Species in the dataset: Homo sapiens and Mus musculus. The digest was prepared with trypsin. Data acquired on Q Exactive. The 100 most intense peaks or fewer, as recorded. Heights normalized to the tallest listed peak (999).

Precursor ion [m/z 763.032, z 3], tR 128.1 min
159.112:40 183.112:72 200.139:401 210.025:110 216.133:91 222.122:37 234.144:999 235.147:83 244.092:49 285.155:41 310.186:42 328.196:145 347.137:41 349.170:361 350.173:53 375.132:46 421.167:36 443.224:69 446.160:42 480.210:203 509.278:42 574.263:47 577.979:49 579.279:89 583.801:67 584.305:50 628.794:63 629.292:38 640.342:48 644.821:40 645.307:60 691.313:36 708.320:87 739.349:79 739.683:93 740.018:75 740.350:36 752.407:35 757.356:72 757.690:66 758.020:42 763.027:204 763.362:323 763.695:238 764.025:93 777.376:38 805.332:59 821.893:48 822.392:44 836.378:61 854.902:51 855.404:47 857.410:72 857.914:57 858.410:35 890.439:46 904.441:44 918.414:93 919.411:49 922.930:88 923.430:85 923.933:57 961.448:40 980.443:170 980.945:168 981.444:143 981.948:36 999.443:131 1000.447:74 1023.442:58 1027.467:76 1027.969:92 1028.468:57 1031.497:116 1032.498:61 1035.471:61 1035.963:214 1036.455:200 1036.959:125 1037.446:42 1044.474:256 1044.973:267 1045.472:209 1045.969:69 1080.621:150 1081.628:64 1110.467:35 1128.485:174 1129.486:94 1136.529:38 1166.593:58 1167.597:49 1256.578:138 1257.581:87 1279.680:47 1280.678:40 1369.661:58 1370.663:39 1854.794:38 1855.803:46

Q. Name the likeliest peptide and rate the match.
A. AKQDMAC[Carbamidomethyl]LLKEYQEVMN[Deamidated]SK
How sure: almost certain

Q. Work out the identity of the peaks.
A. 234.144 y2, 349.170 y3, 480.210 y4, 579.279 y5, 708.320 y6, 836.378 y7, 999.443 y8, 1128.485 y9, 1256.578 y10, 628.794 y10²⁺, 1369.661 y11, 821.893 y13²⁺, 857.410 y14²⁺, 922.930 y15²⁺, 980.443 y16²⁺, 1044.474 y17²⁺, 739.349 y18³⁺, 200.139 b2, 328.196 b3, 443.224 b4, 574.263 b5, 805.332 b7, 918.414 b8, 1031.497 b9, 644.821 b11²⁺, 854.902 b14²⁺, 904.441 b15²⁺, 1027.467 b17²⁺, 216.133 y2-H2O, 1110.467 y9-H2O, 1035.471 y17-H2O²⁺, 1035.963 y17-NH3²⁺, 183.112 b2-NH3, 310.186 b3-H2O, 961.448 b16-NH3²⁺, 757.356 precursor-NH3³⁺, 763.027 precursor³⁺, 244.092 internal QD, 375.132 internal QDM, 421.167 internal EYQ, 235.147 y2 M+1, 350.173 y3 M+1, 629.292 y10²⁺ M+1, 739.683 y18³⁺ M+1, 740.018 y18³⁺ M+2, 740.350 y18³⁺ M+3, 757.690 precursor-NH3³⁺ M+1, 758.020 precursor-NH3³⁺ M+2, 763.362 precursor³⁺ M+1, 763.695 precursor³⁺ M+2, 764.025 precursor³⁺ M+3, 822.392 y13²⁺ M+1, 855.404 b14²⁺ M+1, 857.914 y14²⁺ M+1, 858.410 y14²⁺ M+2, 919.411 b8 M+1, 923.430 y15²⁺ M+1, 923.933 y15²⁺ M+2, 980.945 y16²⁺ M+1, 981.444 y16²⁺ M+2, 981.948 y16²⁺ M+3, 1000.447 y8 M+1, 1027.969 b17²⁺ M+1, 1028.468 b17²⁺ M+2, 1032.498 b9 M+1, 1044.973 y17²⁺ M+1, 1045.472 y17²⁺ M+2, 1045.969 y17²⁺ M+3, 1129.486 y9 M+1, 1257.581 y10 M+1, 1370.663 y11 M+1